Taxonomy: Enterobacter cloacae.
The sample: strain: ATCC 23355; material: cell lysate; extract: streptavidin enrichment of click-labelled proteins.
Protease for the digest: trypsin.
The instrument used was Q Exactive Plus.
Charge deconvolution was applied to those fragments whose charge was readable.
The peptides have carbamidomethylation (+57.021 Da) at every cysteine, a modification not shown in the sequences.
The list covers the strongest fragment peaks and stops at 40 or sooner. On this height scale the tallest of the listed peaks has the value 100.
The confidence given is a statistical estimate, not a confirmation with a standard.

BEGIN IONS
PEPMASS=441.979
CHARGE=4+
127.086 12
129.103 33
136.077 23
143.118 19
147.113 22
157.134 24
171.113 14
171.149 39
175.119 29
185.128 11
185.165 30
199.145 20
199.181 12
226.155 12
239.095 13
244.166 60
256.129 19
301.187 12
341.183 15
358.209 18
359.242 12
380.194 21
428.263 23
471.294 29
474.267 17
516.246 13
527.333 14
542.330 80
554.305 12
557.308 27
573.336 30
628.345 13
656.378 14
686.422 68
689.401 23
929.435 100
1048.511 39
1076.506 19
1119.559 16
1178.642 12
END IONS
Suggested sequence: KRLEN[Deamidated]GDDFFAINPK 0.90
Modifications: deamidation on N5
Intensity explained: 49%
Residues whose order the peaks leave open: K1-E4, N5-D8
Assignments:
y1-18 129.10
y1 147.11
int(AI-28) 157.13
int(AI) 185.13
y2-18 226.16
y2 244.17
y3-17 341.18
y3 358.21
y4 471.29
b4 527.33
y5 542.33
y6 689.40
b8 929.44
y9-18 1048.51
b9 1076.51